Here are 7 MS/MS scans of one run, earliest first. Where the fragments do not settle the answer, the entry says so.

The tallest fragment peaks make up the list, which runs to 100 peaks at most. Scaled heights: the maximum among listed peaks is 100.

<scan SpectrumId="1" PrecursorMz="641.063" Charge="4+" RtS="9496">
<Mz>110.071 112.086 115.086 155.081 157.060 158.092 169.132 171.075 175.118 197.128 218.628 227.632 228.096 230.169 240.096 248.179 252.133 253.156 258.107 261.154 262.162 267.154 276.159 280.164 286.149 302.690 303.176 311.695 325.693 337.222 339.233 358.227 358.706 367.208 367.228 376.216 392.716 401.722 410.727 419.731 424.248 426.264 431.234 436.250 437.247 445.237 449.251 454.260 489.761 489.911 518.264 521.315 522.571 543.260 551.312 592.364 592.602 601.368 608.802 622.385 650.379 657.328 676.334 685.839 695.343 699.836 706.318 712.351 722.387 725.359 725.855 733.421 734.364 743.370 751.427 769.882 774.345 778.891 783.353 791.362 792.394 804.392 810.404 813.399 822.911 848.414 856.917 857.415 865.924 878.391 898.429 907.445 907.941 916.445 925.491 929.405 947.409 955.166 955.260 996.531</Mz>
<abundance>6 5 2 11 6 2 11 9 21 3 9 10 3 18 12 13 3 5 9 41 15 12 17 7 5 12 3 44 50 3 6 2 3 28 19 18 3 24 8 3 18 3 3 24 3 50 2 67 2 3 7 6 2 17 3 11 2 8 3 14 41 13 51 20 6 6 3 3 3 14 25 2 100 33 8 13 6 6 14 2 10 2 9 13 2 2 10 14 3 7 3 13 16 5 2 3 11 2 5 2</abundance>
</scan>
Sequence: (tmt)-HSPVTSSAPGPLRS(ph)SN(deam)GTSQQR (prob. 90%)
Modified residues: a TMT 6/10/11-plex tag on the N-terminus, phosphorylation on S14 and deamidation on N16
Bond coverage: 16 of 21
Organism: Chlamydomonas reinhardtii
Explained peaks: y1 175.118, y2 303.176, y3 431.234, y4 518.264, y6 676.334, y7 791.362, y8 878.391, y12^2 706.318, y14^2 783.353, y14^3 522.571, b1 367.228, b2 454.260, b2^2 227.632, b3 551.312, b3^2 276.159, b4 650.379, b4^2 325.693, b5 751.427, b5^2 376.216, b6^2 419.731, b7 925.491, b8 996.531, y1-NH3 158.092, y2-NH3 286.149, y9-H3PO4 947.409, y11-H3PO4^2 608.802, y12-H3PO4^2 657.328, y13-H3PO4^2 685.839, y14-H3PO4^2 734.364, y15-H3PO4^2 769.882, y16-H3PO4^2 813.399, y17-H3PO4^2 856.917, y18-H3PO4^2 907.445, b2-H2O 436.250, b2-H2O^2 218.628, b3-H2O^2 267.154, b5-H2O 733.421, b5-H2O^2 367.208, b6-H2O^2 410.727, b8-H2O^2 489.761, a1 339.233, a2 426.264, a4 622.385, internal PG 155.081, internal PV-CO 169.132, internal PV 197.128, internal PGP 252.133, internal PGPLR 521.315, imm H 110.071, imm R-NH3 112.086, cleaved tag 230.169, y17-H3PO4^2+i 857.415, y18-H3PO4^2+i 907.941

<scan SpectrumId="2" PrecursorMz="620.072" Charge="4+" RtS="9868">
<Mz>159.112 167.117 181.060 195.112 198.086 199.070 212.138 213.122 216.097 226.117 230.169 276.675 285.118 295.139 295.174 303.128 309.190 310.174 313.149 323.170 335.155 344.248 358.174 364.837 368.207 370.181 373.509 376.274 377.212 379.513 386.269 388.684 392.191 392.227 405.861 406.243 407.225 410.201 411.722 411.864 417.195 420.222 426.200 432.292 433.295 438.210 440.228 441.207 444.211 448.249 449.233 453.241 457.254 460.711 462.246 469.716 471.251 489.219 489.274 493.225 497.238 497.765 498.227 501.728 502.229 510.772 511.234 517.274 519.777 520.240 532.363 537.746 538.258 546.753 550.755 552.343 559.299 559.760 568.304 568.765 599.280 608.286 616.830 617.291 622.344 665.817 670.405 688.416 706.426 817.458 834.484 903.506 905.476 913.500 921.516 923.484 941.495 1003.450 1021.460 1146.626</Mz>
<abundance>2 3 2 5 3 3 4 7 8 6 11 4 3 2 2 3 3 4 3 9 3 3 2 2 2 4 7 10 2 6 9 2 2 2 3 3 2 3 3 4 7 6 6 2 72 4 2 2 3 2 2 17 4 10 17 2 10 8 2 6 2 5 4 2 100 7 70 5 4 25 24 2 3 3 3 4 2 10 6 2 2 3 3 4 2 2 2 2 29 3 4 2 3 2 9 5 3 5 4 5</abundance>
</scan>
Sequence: (tmt)-RPS(ph)GSGSTPPPPQSQSSVGK(tmt) with an M+1 precursor (prob. 85%); alternatively (tmt)-RPSGS(ph)GSTPPPPQSQSSVGK(tmt) with an M+1 precursor (prob. 10%)
These differ only in where the modification sits.
Modified residues: a TMT 6/10/11-plex tag on the N-terminus, phosphorylation on S3 and a TMT 6/10/11-plex tag on K20
Bond coverage: 13 of 19
Organism: Chlamydomonas reinhardtii
Explained peaks for the leading candidate: y1 376.274, y2 433.295, y3 532.363, y5 706.426, y6 834.484, y7 921.516, y9 1146.626, y10^2 622.344, b1 386.269, b6^2 426.200, b7^2 469.716, b8^2 520.240, b9^2 568.765, b10^2 617.291, b11^2 665.817, y5-H2O 688.416, y6-NH3 817.458, y7-H2O 903.506, b3-H3PO4 552.343, b3-H3PO4^2 276.675, b5-H2O^2 388.684, b6-H3PO4^2 377.212, b6-H2O^2 417.195, b7-H2O^2 460.711, b8-H3PO4 941.495, b8-H2O 1021.460, b8-H3PO4^2 471.251, b8-H2O^2 511.234, b9-H3PO4^2 519.777, b9-H2O^2 559.760, b10-H3PO4^2 568.304, b10-H2O^2 608.286, b11-H3PO4^2 616.830, internal PP-CO 167.117, internal PP 195.112, internal QS-H2O 198.086, internal QS 216.097, internal PQ 226.117, internal SQS-H2O 285.118, internal PQS-H2O 295.139, internal SQS 303.128, internal PQS 313.149, internal PPQ 323.170, internal PPQS 410.201, internal PPPQ 420.222, internal PQSQ 441.207, internal PPPPQ 517.274, internal PPQSQ 538.258, cleaved tag 230.169

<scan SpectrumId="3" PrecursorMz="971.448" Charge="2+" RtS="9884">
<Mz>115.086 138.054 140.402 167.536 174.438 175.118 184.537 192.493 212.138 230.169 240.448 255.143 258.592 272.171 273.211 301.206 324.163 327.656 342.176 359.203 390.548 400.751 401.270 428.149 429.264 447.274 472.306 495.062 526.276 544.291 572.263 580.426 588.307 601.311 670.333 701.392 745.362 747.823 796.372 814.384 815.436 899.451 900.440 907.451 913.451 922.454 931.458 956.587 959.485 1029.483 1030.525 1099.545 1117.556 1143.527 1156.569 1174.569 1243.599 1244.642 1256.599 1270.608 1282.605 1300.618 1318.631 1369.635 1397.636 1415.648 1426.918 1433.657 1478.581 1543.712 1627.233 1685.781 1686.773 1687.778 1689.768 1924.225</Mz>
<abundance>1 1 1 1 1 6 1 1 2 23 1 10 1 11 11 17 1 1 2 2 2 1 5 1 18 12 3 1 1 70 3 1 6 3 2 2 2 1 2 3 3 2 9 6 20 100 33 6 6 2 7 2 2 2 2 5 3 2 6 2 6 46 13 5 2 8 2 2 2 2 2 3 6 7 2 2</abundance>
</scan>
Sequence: (tmt)-AQN(deam)GS(ph)GSAGSGGLGATSPR (prob. 90%)
Modified residues: a TMT 6/10/11-plex tag on the N-terminus, deamidation on N3 and phosphorylation on S5
Bond coverage: 14 of 18
Organism: Chlamydomonas reinhardtii
Explained peaks: y1 175.118, y2 272.171, y3 359.203, y6 588.307, y7 701.392, y9 815.436, y11 959.485, y12 1030.525, y13 1117.556, y14 1174.569, b1 301.206, b2 429.264, b3 544.291, b4 601.311, y2-NH3 255.143, y3-NH3 342.176, y13-H2O 1099.545, y14-H2O 1156.569, y15-H3PO4 1243.599, y16-H3PO4 1300.618, y17-H3PO4 1415.648, y18-H3PO4 1543.712, b3-H2O 526.276, b5-H3PO4 670.333, b7-H3PO4 814.384, b10-H3PO4 1029.483, b12-H3PO4 1143.527, b13-H3PO4 1256.599, a1 273.211, a2 401.270, prec-H3PO4^2 922.454, cleaved tag 230.169

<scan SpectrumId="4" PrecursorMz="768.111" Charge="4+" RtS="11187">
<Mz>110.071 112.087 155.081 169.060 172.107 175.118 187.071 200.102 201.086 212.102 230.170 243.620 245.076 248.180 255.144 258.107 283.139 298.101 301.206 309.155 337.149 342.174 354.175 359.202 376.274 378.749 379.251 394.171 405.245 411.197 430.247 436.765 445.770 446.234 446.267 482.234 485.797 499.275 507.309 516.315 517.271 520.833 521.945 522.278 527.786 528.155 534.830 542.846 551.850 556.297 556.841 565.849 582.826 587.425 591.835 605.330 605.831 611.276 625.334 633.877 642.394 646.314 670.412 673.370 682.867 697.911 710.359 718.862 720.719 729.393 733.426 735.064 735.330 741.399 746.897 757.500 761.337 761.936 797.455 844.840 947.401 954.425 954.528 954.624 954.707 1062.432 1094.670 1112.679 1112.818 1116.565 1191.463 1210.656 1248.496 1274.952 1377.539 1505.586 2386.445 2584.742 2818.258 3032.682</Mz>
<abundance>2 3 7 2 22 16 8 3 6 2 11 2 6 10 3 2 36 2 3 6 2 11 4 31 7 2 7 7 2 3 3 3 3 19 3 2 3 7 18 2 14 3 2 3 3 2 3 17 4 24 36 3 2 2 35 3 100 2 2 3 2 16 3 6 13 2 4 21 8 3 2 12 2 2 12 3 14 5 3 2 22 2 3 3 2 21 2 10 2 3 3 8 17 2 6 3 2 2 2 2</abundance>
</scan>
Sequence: (tmt)-K(tmt)TS(ph)AAGGVPGQAGAEGEDGEDEASPSR with an M+1 precursor (prob. 65%); alternatively (tmt)-K(tmt)T(ph)SAAGGVPGQAGAEGEDGEDEASPSR with an M+1 precursor (prob. 30%)
These differ only in where the modification sits.
Organism: Chlamydomonas reinhardtii
Explained peaks for the leading candidate: y1 175.118, y3 359.202, y4 446.234, y5 517.271, y6 646.314, y7 761.337, y9 947.401, y10 1062.432, y11 1191.463, y12 1248.496, y13 1377.539, y15 1505.586, b1 587.425, b5^2 499.275, b6^2 527.786, b7^2 556.297, b8 1210.656, b8^2 605.831, b10^2 682.867, b11^2 746.897, y3-NH3 342.174, b3-H3PO4 757.500, b3-H3PO4^2 379.251, b7-H3PO4^2 507.309, b8-H3PO4 1112.679, b8-H3PO4^2 556.841, b10-H3PO4^2 633.877, b11-H3PO4^2 697.911, b12-H3PO4^2 733.426, b13-H3PO4^2 761.936, b14-H3PO4^2 797.455, internal PG 155.081, internal EG-H2O 169.060, internal QA-CO 172.107, internal EG 187.071, internal QA 200.102, internal AE 201.086, internal ED 245.076, internal GAE 258.107, internal PGQ 283.139, internal PGQA 354.175, internal PGQAG 411.197, internal PGQAGA 482.234, imm R-NH3 112.087, cleaved tag 230.170

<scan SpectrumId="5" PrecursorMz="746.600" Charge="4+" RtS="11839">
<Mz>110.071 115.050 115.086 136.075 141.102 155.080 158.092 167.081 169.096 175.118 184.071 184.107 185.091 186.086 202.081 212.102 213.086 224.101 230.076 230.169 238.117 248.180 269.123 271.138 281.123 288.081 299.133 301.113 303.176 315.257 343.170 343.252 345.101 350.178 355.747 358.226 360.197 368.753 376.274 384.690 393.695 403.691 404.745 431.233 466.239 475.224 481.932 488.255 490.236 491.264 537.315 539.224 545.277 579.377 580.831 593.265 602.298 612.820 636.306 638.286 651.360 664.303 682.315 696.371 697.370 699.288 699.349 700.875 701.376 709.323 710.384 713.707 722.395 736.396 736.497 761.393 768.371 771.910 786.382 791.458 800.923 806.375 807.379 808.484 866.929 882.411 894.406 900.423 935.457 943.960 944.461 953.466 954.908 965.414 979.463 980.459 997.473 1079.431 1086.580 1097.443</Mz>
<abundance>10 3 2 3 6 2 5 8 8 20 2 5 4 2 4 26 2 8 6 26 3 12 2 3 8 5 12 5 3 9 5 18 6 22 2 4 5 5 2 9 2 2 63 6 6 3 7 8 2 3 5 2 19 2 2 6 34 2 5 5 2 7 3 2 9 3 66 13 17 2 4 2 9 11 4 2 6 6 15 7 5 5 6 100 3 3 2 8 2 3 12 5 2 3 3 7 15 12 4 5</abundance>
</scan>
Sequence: (tmt)-IPRPDPPASGGGS(ph)AAGGDDPNSPGGGAGGAR with an M+2 precursor (prob. 90%); alternatively (tmt)-IPRPDPPAS(ph)GGGSAAGGDDPNSPGGGAGGAR with an M+2 precursor (prob. 10%)
These differ only in where the modification sits.
Modified residues: a TMT 6/10/11-plex tag on the N-terminus and phosphorylation on S13
Bond coverage: 15 of 30
Organism: Chlamydomonas reinhardtii
Explained peaks for the leading candidate: y1 175.118, y3 303.176, y4 360.197, y5 431.233, y6 488.255, y7 545.277, y8 602.298, y9 699.349, y9^2 350.178, y10 786.382, y10^2 393.695, y11 900.423, y12 997.473, b1 343.252, b5 808.484, b5^2 404.745, b8^2 537.315, b9^2 580.831, y1-NH3 158.092, y4-NH3 343.170, y10-H2O 768.371, y10-H2O^2 384.690, y11-H2O 882.411, y12-H2O 979.463, y12-H2O^2 490.236, b3-NH3 579.377, b5-NH3 791.458, b13-H3PO4^2 700.875, b14-H3PO4^2 736.396, b15-H3PO4^2 771.910, b19-H3PO4^2 943.960, a1 315.257, internal GG 115.050, internal PA-CO 141.102, internal PG 155.080, internal SP-H2O 167.081, internal PA 169.096, internal NS-H2O 184.071, internal PN-CO 184.107, internal SP 185.091, internal AGG 186.086, internal NS 202.081, internal PN 212.102, internal PD 213.086, internal GGD 230.076, internal PGGG 269.123, internal PNS-H2O 281.123, internal GDD 288.081, internal PNS 299.133, internal AGGD 301.113, internal GGDD 345.101, internal PRPD 466.239, cleaved tag 230.169, b13-H3PO4^2+i 701.376, b19-H3PO4^2+i 944.461, y12-H2O+i 980.459

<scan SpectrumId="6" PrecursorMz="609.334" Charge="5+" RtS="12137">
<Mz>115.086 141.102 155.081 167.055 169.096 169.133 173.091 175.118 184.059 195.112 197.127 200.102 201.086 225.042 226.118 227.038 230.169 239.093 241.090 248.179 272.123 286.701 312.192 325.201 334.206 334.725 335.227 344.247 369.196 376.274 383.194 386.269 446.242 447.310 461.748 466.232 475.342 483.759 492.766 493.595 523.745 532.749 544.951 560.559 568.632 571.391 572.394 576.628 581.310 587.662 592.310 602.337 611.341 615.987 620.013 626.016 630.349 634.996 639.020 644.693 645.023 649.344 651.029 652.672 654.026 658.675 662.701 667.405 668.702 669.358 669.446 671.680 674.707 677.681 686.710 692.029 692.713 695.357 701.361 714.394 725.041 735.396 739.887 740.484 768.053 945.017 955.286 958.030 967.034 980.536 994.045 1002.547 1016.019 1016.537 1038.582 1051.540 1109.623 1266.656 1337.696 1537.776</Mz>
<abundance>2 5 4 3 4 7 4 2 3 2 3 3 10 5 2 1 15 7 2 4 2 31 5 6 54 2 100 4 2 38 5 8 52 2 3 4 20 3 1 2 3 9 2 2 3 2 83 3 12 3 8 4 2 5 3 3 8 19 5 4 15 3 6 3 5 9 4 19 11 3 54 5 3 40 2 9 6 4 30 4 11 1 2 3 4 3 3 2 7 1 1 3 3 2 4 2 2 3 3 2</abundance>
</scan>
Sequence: (tmt)-RPT(ph)TPSN(deam)GK(tmt)PGAAAGAGAAEAPPVK(tmt) with an M+1 precursor (prob. 90%)
Modified residues: a TMT 6/10/11-plex tag on the N-terminus, phosphorylation on T3, deamidation on N7, a TMT 6/10/11-plex tag on K9 and a TMT 6/10/11-plex tag on K25
Bond coverage: 18 of 24
Organism: Chlamydomonas reinhardtii
Explained peaks: y1 376.274, y2 475.342, y3 572.394, y3^2 286.701, y4 669.446, y4^2 335.227, y5 740.484, b1 386.269, b4^2 383.194, b7^2 532.749, b9^2 739.887, b9^3 493.595, b11^3 544.951, b12^3 568.632, b13^3 592.310, b14^3 615.987, b15^3 634.996, b16^3 658.675, b17^2 1016.019, b17^3 677.681, b18^2 1051.540, b18^3 701.361, b19^3 725.041, b20^3 768.053, y19-NH3^2 1038.582, b4-H3PO4 667.405, b4-H3PO4^2 334.206, b6-H2O^2 466.232, b7-H3PO4^2 483.759, b7-H2O^2 523.745, b17-H3PO4^2 967.034, b18-H3PO4^2 1002.547, internal AP-CO 141.102, internal PG 155.081, internal AP 169.096, internal PV-CO 169.133, internal AE-CO 173.091, internal PP 195.112, internal PV 197.127, internal GAA 200.102, internal AE 201.086, internal PGA 226.118, internal AAE 272.123, internal PSN(deam)GK(tmt) 714.394, cleaved tag 230.169

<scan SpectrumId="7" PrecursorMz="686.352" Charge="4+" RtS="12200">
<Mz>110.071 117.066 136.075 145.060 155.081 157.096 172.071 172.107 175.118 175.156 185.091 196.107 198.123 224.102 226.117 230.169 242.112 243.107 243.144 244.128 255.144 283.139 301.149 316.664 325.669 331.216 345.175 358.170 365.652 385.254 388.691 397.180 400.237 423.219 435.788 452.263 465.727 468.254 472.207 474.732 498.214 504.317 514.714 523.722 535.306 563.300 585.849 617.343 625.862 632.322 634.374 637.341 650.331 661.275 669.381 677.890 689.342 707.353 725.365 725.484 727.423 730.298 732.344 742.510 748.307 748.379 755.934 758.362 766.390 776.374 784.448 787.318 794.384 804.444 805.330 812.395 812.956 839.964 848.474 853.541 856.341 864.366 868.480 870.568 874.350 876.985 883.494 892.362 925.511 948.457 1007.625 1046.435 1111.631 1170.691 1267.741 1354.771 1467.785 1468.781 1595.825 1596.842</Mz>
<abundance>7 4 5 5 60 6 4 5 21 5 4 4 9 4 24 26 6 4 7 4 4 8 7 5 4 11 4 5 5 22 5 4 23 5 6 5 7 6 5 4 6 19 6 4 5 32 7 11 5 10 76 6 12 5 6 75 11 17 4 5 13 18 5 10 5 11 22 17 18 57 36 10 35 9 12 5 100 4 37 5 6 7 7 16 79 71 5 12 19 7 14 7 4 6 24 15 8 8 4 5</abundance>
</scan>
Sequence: (tmt)-TS(ph)YSGSPGAGGGVSPYHQK(tmt)PLR with an M+1 precursor (prob. 90%); alternatively (tmt)-T(ph)SYSGSPGAGGGVSPYHQK(tmt)PLR with an M+1 precursor (prob. 10%)
These differ only in where the modification sits.
Modified residues: a TMT 6/10/11-plex tag on the N-terminus, phosphorylation on S2 and a TMT 6/10/11-plex tag on K19
Bond coverage: 20 of 21
Organism: Chlamydomonas reinhardtii
Explained peaks for the leading candidate: y1 175.118, y3 385.254, y4 742.510, y5 870.568, y5^2 435.788, y6 1007.625, y6^2 504.317, y7 1170.691, y7^2 585.849, y8 1267.741, y8^2 634.374, y9 1354.771, y9^2 677.890, y9^3 452.263, y10^2 727.423, y11^2 755.934, y12^2 784.448, y13^2 812.956, y14^2 848.474, y15^2 876.985, y16^2 925.511, y16^3 617.343, b1 331.216, b2 498.214, b3 661.275, b4 748.307, b5 805.330, b6 892.362, b8 1046.435, y4-NH3 725.484, y5-NH3 853.541, y8-NH3^2 625.862, y9-NH3^2 669.381, y13-NH3^2 804.444, y14-NH3^2 839.964, b2-H3PO4 400.237, b3-H3PO4 563.300, b4-H3PO4 650.331, b4-H2O 730.298, b5-H3PO4 707.353, b5-H2O 787.318, b6-H3PO4 794.384, b6-H2O 874.350, b8-H3PO4 948.457, a6 864.366, internal SG-CO 117.066, internal SG 145.060, internal PG 155.081, internal GV 157.096, internal GGG 172.071, internal SP 185.091, internal GSP-H2O 224.102, internal PGA 226.117, internal GSP 242.112, internal GAGG 243.107, internal GVS 244.128, internal PGAG 283.139, internal GGVS 301.149, internal PGAGGG 397.180, internal PYHQK(tmt) 883.494, imm H 110.071, imm Y 136.075, cleaved tag 230.169

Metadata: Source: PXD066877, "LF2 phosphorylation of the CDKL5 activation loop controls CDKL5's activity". Organism(s): Chlamydomonas reinhardtii. The study asks how the kinase CDKL5 (LF5) is activated by LF2 and how its loss changes cilia in Chlamydomonas. Purified flagella from wild type and lf5 mutant cells, along with CDKL5 mutant and rescued strains, were compared by TMT-labelled proteomics and phosphoproteomics. Each run holds a TMT mix of several strains. Flagella proteins separated by SDS-PAGE, in-gel trypsin digestion, TMT 6-plex labelling, high-pH reversed-phase fractionation (8 fractions) or Fe-NTA phosphopeptide enrichment; nanoLC C18 on Q Exactive Plus or Orbitrap Fusion. Recorded for this sample: method: TMT 6-plex, Q Exactive Plus. The enzyme used for digestion was trypsin. Fragmentation used: HCD.